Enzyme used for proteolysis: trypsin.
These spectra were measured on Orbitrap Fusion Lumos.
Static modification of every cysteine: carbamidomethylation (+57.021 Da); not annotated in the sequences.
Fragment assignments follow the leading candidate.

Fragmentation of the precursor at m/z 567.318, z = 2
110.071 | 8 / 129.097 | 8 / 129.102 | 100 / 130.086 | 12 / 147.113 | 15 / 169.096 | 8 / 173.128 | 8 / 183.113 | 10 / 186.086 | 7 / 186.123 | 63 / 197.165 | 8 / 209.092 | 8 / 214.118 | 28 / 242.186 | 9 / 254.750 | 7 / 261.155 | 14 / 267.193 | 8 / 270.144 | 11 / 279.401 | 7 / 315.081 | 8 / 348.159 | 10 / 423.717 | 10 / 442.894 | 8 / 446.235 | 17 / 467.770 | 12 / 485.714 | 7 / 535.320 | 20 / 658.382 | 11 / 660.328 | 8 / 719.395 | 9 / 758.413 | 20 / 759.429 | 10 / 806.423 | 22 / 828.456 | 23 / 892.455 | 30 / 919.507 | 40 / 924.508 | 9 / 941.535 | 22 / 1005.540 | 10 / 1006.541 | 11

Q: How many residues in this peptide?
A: It contains 10 residues.

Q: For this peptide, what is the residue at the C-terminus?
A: It is lysine (K).

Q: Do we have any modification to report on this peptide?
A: Yes. On the peptide: oxidation on M4.

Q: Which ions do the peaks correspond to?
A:
* 147.113 = y1 +K
* 261.155 = y2 +N
* 446.235 = y4 +AN
* 658.382 = y6 +LV
* 892.455 = y8 +SM[Oxidation]
* 1005.540 = y9 +I
* 242.186 = b2 +KI
* 129.102 = y1-H2O
* 130.086 = y1-NH3
* 828.456 = y8-CH4SO
* 941.535 = y9-CH4SO
* 535.320 = parent-CH4SO++
* 1006.541 = y9 iso1

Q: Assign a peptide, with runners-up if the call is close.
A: KISM[Oxidation]LVANNK
Conf.: 99%
Alternative assignments: none in contention